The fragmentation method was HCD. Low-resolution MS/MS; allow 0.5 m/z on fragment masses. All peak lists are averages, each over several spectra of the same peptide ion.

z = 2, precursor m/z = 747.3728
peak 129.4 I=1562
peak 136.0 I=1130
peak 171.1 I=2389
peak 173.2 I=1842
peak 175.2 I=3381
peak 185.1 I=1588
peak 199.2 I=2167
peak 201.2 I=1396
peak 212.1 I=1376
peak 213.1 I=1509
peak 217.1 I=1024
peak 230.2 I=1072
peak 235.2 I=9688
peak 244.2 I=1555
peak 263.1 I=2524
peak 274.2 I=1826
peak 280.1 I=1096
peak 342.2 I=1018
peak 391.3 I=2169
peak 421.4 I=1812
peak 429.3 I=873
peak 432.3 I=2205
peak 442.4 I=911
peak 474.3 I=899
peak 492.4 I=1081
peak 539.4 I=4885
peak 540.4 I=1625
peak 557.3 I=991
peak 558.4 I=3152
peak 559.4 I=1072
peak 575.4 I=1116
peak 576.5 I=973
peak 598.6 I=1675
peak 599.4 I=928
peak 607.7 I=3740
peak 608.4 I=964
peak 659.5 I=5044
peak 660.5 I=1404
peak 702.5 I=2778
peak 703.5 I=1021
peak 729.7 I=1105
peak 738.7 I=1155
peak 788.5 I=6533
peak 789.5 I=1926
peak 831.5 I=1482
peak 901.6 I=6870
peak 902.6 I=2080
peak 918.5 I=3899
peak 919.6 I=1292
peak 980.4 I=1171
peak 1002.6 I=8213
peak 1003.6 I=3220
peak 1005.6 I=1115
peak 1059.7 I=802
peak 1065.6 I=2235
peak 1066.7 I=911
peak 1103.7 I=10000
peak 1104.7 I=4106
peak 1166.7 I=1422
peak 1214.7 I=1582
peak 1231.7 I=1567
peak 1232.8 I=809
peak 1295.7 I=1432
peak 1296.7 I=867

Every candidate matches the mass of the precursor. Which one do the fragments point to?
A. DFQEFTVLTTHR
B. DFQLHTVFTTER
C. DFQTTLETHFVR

C, DFQTTLETHFVR. Matched b and y fragment ions: 7 for A, 7 for B and 13 for C.

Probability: 99%
What each peak is: 175.2 y1, 274.2 y2, 421.4 y3, 558.4 y4, 659.5 y5, 788.5 y6, 901.6 y7, 1002.6 y8, 1103.7 y9, 1231.7 y10, 263.1 b2, 391.3 b3, 492.4 b4, 1214.7 y10-NH3, 474.3 b4-H2O, 575.4 b5-H2O, 918.5 b8-H2O, 235.2 a2, 738.7 parent-H2O²⁺, 559.4 y4 iso1, 660.5 y5 iso1, 789.5 y6 iso1, 902.6 y7 iso1, 919.6 b8-H2O iso1, 1003.6 y8 iso1, 1104.7 y9 iso1, 1232.8 y10 iso1